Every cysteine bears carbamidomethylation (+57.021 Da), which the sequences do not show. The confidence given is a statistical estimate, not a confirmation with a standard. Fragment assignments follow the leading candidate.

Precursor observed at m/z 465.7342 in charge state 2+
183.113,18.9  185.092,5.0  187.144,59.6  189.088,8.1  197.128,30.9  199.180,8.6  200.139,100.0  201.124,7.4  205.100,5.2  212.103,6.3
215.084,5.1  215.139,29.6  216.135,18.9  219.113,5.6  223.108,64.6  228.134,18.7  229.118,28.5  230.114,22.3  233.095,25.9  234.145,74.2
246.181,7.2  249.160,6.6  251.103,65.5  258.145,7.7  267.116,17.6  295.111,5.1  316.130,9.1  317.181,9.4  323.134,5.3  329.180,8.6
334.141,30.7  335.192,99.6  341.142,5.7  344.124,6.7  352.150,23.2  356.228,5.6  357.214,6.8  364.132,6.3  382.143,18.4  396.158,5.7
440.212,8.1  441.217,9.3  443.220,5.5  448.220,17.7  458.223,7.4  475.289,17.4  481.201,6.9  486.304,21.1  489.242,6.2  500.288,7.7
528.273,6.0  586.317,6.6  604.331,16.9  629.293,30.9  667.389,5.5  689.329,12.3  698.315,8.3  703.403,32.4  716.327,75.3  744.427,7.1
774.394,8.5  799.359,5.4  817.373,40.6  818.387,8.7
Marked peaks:
- y2 +SK, 234.15
- y3 +T, 335.19
- y5 +YM, 629.29
- y6 +S, 716.33
- y7 +T, 817.37
- b2 +LT, 215.14
- y2-H2O, 216.14
- y3-H2O, 317.18
- y4-H2O, 448.22
- y6-H2O, 698.32
- y7-H2O, 799.36
- b2-H2O, 197.13
- a2, 187.14
- internal TSY-H2O, 334.14
- internal TSY, 352.15
- internal SYM-H2O, 364.13
- internal SYM, 382.14
- internal YMT, 396.16
Peptide call: LTSYMTSK
Probability: 99%
Molecular formula: C40H67N9O14S
Monoisotopic mass: 929.4528 Da
Error: +1.1 ppm
Bond coverage: 5 of 7
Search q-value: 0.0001
Protein: Uncharacterized protein (LMXM_04_0630, E9AK46)
Taxon: Leishmania mexicana

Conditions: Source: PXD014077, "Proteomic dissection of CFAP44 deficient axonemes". The specimen is from Leishmania mexicana MHOM/GT/2001/U1103. Conditions of this sample: strain: MHOM/GT/2001/U1103 Cas9 T7; material: flagellar skeletons (axonemes) of promastigotes; genotype: parental (Cas9 T7); extract: detergent- and salt-insoluble flagellar skeleton fraction. Digestion was done with trypsin. Acquired on Q Exactive with HCD.